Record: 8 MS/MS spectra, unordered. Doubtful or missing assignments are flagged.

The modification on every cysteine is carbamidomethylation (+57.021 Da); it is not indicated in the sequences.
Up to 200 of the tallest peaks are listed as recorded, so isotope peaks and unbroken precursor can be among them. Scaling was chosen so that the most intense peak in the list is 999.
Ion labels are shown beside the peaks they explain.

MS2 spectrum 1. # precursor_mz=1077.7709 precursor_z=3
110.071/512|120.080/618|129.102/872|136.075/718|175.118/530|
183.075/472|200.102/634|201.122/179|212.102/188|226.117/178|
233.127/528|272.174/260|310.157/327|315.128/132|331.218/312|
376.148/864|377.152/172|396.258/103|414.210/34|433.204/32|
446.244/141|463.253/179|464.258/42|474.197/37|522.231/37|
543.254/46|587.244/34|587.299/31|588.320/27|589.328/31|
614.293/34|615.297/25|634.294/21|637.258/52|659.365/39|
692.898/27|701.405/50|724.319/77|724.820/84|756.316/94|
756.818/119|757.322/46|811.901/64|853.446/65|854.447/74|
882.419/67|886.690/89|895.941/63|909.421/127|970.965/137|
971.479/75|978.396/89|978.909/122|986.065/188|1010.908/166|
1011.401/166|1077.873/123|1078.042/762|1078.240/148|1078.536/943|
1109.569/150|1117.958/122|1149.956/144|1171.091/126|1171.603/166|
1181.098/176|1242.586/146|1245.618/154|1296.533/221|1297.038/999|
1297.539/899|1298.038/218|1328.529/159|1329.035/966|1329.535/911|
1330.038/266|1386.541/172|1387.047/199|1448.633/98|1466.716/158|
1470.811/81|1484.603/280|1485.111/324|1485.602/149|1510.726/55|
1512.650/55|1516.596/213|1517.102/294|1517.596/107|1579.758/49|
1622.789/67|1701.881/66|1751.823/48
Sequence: none found

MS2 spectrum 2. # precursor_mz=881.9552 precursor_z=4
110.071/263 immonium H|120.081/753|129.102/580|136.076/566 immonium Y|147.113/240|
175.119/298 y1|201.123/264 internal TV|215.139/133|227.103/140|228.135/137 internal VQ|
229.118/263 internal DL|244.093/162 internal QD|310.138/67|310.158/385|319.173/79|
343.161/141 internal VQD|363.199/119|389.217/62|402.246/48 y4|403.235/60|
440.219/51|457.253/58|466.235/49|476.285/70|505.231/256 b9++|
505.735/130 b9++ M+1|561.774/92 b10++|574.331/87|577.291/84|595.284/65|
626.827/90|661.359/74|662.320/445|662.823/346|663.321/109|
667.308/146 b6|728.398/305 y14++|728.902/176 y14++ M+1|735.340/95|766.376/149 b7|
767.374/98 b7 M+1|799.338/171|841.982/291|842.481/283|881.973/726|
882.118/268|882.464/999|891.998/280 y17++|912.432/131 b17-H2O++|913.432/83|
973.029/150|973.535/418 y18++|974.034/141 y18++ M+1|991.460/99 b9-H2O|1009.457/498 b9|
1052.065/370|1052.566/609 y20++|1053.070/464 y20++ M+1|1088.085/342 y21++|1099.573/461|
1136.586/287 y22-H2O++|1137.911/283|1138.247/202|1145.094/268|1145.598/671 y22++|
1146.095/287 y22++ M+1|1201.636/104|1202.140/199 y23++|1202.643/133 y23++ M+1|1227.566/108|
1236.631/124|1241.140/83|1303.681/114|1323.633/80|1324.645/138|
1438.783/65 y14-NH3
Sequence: EGHTEIVQDLLDAGTYVN[Deamidated]IPDRSGDTVLIGAVR (80%)

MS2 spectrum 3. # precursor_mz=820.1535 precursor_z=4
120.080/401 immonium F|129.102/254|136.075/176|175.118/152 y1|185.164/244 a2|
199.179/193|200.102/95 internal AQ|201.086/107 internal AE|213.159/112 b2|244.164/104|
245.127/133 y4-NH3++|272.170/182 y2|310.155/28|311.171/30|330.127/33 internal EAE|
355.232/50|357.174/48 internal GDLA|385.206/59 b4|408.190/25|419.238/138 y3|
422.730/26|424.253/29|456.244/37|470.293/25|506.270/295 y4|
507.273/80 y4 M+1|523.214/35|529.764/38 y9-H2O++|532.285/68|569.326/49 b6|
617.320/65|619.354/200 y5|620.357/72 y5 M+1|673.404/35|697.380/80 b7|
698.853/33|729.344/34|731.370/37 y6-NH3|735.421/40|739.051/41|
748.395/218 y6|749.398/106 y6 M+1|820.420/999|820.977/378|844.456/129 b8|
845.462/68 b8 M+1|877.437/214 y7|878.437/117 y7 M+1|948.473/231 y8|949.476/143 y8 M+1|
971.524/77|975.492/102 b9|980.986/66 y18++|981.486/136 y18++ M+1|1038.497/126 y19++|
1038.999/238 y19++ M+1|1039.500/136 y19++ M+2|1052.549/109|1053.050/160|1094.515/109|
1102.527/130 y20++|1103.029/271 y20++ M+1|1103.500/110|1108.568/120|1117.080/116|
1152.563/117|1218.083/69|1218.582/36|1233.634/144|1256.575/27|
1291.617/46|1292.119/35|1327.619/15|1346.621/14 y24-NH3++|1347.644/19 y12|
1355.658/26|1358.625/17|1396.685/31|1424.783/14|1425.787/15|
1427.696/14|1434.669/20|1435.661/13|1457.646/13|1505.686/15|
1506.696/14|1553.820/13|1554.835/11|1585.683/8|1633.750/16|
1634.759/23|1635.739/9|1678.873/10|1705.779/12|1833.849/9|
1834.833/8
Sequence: IVGDLAQFMVQN[Deamidated]GLSRAEAEAQAEELSFPR (90%)
Modifications: deamidation on N12; Elemental formula: C142H225N39O48S; Error: -7.2 ppm

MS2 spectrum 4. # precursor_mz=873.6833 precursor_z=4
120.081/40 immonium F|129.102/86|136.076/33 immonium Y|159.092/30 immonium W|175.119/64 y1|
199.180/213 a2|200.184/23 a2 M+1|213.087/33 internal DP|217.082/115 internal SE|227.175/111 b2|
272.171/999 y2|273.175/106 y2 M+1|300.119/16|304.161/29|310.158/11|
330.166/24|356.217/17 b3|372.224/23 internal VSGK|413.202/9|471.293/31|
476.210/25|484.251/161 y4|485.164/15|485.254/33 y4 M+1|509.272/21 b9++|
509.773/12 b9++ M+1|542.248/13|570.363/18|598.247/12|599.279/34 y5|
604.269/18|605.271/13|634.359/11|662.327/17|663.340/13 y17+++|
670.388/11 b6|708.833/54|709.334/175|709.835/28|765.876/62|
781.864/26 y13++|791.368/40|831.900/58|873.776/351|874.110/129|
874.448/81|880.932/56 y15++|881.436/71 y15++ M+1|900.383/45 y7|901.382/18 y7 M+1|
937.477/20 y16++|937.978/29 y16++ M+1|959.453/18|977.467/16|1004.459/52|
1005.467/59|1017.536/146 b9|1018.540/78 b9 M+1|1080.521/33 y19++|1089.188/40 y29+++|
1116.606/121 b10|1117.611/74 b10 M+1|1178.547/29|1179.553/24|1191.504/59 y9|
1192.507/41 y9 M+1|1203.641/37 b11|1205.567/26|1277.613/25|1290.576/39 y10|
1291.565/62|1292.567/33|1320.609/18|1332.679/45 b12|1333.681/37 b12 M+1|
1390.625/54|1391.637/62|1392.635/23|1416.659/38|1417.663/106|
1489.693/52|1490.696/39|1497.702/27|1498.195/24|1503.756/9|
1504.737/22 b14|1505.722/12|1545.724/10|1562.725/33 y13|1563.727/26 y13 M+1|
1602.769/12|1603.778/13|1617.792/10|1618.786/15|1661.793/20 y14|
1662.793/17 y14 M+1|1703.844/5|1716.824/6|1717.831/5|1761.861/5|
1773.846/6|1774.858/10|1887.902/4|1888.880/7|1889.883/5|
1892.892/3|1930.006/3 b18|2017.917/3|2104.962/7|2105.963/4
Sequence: LLEASRAFEVSEN[Deamidated]GNLVVSGKVYQWDDPDPR (60%) or LLEASRAFEVSENGN[Deamidated]LVVSGKVYQWDDPDPR (25%) or LLEASRAFEVSENGNLVVSGKVYQWDDPDPR selected as M+1 (10%)

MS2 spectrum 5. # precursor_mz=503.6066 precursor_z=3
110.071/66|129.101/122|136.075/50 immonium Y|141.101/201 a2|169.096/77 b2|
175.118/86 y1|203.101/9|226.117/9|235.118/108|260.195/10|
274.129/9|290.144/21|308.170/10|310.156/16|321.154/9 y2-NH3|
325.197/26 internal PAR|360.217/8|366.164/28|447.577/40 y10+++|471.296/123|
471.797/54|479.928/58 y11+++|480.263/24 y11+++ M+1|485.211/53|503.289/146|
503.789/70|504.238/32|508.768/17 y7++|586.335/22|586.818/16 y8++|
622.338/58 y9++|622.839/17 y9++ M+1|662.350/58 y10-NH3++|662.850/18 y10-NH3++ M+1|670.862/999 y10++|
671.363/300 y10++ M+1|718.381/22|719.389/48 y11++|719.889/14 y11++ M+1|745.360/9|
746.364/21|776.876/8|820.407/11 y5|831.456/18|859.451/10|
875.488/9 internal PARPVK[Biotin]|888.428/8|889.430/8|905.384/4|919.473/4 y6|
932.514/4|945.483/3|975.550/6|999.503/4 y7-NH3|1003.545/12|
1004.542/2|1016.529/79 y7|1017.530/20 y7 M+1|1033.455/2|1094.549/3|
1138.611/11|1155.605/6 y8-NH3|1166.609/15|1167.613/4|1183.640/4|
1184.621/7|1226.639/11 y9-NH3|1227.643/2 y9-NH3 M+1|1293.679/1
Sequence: APPARPVK[Biotin]GAYR (80%)

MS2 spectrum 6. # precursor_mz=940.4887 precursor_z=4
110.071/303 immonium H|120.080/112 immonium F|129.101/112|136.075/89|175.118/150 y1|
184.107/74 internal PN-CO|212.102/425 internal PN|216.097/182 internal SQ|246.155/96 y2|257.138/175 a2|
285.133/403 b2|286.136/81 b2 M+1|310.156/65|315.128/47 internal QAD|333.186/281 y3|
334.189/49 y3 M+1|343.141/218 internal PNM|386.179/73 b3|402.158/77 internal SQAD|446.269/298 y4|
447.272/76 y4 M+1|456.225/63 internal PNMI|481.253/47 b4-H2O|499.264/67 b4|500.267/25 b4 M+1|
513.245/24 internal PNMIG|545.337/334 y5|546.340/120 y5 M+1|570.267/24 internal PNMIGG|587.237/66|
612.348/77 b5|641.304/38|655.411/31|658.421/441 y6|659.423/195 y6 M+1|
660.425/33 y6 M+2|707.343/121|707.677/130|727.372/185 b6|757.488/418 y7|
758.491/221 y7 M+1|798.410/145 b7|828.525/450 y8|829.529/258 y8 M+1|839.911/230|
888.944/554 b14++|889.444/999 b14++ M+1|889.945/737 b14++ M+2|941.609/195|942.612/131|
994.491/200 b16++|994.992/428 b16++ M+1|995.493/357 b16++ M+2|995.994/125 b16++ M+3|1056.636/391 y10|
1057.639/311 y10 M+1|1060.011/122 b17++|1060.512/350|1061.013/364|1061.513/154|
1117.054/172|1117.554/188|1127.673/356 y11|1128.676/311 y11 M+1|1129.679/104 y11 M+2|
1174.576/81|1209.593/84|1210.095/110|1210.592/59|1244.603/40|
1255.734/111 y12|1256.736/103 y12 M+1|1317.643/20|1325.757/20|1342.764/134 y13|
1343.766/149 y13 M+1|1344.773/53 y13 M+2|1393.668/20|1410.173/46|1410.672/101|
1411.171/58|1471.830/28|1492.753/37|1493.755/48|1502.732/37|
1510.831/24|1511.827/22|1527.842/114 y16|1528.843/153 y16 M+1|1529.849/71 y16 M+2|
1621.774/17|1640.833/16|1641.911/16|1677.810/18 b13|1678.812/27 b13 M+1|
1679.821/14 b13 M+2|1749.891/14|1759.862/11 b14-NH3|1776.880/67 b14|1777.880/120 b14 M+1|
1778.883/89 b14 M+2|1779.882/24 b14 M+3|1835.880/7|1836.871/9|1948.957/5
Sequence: HFTILDAPGHK[Biotin]SFVPNMIGGASQADLAVLVISAR (75%)

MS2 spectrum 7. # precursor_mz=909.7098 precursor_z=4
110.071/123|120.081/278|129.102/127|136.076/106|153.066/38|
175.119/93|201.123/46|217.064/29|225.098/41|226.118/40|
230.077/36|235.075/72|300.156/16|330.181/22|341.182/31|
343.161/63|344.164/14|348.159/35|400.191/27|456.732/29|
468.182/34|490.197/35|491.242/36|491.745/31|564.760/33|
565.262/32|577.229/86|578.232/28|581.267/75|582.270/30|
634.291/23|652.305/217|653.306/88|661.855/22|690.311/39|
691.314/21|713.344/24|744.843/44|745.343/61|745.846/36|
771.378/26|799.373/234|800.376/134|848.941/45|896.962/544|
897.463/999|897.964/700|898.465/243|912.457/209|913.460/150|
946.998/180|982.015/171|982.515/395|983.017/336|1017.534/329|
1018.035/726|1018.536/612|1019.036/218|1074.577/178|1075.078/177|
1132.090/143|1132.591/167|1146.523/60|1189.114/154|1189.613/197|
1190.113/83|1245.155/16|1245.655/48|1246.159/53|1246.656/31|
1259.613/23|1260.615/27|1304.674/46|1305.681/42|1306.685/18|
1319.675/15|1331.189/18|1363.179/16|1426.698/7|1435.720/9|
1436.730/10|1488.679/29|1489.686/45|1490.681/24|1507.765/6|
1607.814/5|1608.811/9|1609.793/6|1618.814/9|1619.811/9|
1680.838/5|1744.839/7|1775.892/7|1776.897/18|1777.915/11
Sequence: not identified

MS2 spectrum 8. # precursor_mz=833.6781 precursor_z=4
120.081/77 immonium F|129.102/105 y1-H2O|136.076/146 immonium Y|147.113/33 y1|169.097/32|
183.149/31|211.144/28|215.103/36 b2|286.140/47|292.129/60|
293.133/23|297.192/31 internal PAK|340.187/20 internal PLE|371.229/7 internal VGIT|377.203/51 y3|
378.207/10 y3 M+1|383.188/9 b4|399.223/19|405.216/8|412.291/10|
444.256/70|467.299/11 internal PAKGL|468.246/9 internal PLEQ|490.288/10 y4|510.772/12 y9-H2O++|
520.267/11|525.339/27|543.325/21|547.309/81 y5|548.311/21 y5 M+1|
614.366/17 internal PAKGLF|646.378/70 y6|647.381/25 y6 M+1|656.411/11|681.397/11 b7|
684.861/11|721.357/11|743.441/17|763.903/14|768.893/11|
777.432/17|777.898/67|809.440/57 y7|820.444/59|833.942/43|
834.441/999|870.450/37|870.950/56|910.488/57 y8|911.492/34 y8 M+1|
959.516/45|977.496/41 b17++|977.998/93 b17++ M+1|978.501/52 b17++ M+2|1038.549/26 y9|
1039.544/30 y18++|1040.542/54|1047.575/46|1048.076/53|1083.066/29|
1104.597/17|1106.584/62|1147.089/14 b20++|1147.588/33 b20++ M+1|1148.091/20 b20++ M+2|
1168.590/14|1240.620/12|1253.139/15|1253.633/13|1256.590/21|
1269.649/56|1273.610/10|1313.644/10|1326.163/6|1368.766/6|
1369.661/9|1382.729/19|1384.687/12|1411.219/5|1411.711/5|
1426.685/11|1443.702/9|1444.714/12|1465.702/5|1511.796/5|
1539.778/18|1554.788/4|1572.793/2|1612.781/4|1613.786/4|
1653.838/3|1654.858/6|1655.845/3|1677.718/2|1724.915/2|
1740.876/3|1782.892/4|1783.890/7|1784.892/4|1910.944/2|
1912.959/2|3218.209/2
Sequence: VDPAKGLFYFDNSFRPVPLEQTYVGITEK selected as M+1 (60%) or VDPAKGLFYFDN[Deamidated]SFRPVPLEQTYVGITEK (15%)

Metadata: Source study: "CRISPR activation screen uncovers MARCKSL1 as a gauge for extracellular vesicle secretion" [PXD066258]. Organism of origin: Homo sapiens. Protein cleavage by trypsin. Dissociation method: HCD.